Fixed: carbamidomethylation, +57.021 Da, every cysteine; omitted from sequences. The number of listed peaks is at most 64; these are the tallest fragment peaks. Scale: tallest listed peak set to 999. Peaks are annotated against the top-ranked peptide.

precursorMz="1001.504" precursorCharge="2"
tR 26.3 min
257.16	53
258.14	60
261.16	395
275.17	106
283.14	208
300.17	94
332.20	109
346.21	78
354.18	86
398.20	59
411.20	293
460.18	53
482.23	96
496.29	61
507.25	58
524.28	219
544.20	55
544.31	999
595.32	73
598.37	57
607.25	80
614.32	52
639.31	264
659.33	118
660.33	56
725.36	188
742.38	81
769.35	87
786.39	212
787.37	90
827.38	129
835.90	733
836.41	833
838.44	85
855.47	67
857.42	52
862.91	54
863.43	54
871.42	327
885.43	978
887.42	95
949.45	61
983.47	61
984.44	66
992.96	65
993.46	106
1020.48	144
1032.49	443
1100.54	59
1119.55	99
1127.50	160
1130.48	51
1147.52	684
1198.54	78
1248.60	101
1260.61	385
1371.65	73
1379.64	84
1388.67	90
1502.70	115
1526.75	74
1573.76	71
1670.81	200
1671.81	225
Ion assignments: 275.17 is y2 +QK; 346.21 is y3 +A; 544.31 is y5 +PT; 659.33 is y6 +D; 885.43 is y8 +PE; 1032.49 is y9 +F; 1147.52 is y10 +D; 1260.61 is y11 +I; 1388.67 is y12 +Q; 1502.70 is y13 +N; 1573.76 is y14 +A; 787.37 is y14 2+; 1670.81 is y15 +P; 835.90 is y15 2+; 871.42 is y16 2+ +A; 261.16 is b2 +FL; 332.20 is b3 +A; 614.32 is b6 +PAN; 742.38 is b7 +Q; 855.47 is b8 +I; 257.16 is y2-H2O; 258.14 is y2-NH3; 1130.48 is y10-NH3; 1371.65 is y12-NH3; 827.38 is y15-NH3 2+; 862.91 is y16-NH3 2+; 725.36 is b7-NH3; 838.44 is b8-NH3; 1100.54 is b10-NH3; 283.14 is PAN internal; 354.18 is APAN internal; 398.20 is PTAQ internal; 411.20 is PANQ internal; 524.28 is PANQI internal; 639.31 is PANQID internal; 836.41 is y15 2+ isotope; 1671.81 is y15 isotope
Matches:
- FLAPANQIDFPEDPTAQK (0.99)
Modifications: none; Elemental formula: C91H136N22O29; Calculated monoisotopic mass: 2000.9844 Da; Share of listed intensity explained: 80%; Backbone bonds with an ion: 13 of 17; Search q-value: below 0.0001; Protein: Uncharacterized protein (BHS09_11340, A0AAE6FYA3); Protein positions: 12-29; Taxon: Myxococcus xanthus; Precursor neutral mass: 2000.993 Da

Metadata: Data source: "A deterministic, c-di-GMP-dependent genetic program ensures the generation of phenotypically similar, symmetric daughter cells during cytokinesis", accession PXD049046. Organism(s): Myxococcus xanthus. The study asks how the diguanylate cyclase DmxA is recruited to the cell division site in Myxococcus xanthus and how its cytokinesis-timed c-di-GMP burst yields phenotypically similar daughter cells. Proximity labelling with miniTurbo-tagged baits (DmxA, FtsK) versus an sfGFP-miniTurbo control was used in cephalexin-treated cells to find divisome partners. The sample: material: cells; treatment: biotin 100 µM and cephalexin 35 µg/ml; time: 4 h; medium: 1% CTT liquid medium; extract: streptavidin enrichment of biotinylated proteins, on-bead tryptic digest. The proteins underwent trypsin digestion. Instrument used: Orbitrap Exploris 480. Fragmentation used: HCD.